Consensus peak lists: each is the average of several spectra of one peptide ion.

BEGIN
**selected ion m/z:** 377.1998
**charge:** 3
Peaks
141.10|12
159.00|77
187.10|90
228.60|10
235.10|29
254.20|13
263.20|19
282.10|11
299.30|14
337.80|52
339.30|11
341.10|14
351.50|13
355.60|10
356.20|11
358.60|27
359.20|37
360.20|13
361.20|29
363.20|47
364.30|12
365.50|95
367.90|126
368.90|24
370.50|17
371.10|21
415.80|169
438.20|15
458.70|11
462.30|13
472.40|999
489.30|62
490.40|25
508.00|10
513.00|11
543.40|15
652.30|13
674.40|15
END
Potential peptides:
#1 DALRPDVSEK (99%)
Bonds covered: 4 of 9
Residues the ladder does not order: D1-A2, P5-V7, S8-K10
Peaks accounted for:
a2 159.00
b2 187.10
y6^2+ 337.80
y3 363.20
y3 M+1 364.30
y7^2+ 415.80
y8^2+ 472.40

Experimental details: Sample organism: Schizosaccharomyces pombe. Fragmentation mode: CID. Fragments were measured at unit resolution, so match them within 0.5 m/z.